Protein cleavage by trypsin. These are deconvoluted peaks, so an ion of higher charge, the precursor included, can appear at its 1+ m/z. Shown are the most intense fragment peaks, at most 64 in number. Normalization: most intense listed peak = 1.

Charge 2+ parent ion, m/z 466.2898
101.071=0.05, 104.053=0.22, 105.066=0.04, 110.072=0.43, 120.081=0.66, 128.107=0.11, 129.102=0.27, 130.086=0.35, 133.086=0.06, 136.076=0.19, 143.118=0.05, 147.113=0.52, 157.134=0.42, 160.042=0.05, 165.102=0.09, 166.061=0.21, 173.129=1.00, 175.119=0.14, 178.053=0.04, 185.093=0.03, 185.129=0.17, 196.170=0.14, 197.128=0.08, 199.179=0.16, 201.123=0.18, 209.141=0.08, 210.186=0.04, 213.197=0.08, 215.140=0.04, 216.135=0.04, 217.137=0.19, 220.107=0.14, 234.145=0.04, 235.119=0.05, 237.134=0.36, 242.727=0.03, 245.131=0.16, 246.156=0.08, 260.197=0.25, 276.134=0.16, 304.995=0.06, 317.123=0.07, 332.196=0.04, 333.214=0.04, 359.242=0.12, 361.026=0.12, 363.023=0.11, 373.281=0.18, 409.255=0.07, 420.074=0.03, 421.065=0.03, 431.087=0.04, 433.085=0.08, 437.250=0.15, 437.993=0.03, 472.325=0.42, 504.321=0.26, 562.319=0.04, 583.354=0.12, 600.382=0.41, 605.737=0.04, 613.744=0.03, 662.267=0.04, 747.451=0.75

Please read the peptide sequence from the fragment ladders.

Taking the precursor at m/z 466.2898 with its charge of 2+, we get a neutral mass of 930.565 Da.

Take water plus a proton (19.018) as the start and read the y series from the C-terminus:
y1 175.119: +156.101 = R
y2 246.156: +71.037 = A
y3 359.242: +113.086 = L/I
y4 472.325: +113.083 = L/I
y5 600.382: +128.057 = Q
y6 747.451: +147.069 = F
Between the last y ion and the whole peptide (MH+): 184.12 = perhaps A + L/I (order unknown)

Reading from the N-terminal end, the b series starts at a proton (1.007):
b2 185.129: +184.122 = perhaps A + L/I (order unknown)
b3 332.196: +147.067 = F

These singly charged ions give only part of the sequence: {184.122}FQLLAR. Any L could be I.

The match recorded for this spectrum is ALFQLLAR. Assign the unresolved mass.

184.122: AL, 184.121 by calculation
Calculated mass 930.565 Da; observed 930.565 Da.

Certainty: 99%
Peak annotations: {"175.119": "y1", "246.156": "y2", "359.242": "y3", "472.325": "y4", "600.382": "y5", "747.451": "y6", "185.129": "b2", "332.196": "b3", "583.354": "y5-NH3", "157.134": "a2", "101.071": "imm. Q", "120.081": "imm. F"}